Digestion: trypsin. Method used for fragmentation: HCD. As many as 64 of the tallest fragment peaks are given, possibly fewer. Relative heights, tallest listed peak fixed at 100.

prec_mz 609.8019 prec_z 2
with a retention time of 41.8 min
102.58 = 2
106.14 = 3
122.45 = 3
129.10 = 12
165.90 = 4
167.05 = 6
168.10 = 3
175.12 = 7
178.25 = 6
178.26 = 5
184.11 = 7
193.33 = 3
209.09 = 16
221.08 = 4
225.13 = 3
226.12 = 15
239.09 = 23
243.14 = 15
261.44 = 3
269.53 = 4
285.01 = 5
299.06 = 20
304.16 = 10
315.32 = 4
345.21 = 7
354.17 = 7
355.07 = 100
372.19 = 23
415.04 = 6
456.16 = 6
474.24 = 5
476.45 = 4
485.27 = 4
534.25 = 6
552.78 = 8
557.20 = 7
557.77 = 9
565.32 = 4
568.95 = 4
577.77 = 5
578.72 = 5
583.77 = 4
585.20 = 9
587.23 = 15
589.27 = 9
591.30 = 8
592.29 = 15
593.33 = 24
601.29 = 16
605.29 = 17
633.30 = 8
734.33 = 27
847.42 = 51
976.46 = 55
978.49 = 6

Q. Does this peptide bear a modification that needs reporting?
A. Modifications to report: none.

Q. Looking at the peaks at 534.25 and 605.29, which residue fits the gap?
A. Spacing 71.04 -> alanine (A), residue mass 71.04.

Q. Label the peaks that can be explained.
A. 175.12 y1 | 304.16 y2 | 534.25 y4 | 605.29 y5 | 734.33 y6 | 847.42 y7 | 976.46 y8 | 552.78 y9++ | 243.14 b2 | 372.19 b3 | 485.27 b4 | 225.13 b2-H2O | 226.12 b2-NH3 | 354.17 b3-H2O | 601.29 prec-NH3++

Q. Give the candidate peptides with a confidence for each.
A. {"NKEIEATEER": 0.99}

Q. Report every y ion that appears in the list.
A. y1, y2, y4, y5, y6, y7, y8 and y9.

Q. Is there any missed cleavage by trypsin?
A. 1 altogether: after K2.

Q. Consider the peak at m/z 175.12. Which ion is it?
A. The peak at m/z 175.12 belongs to y1, i.e. the last residue (R), charge 1+.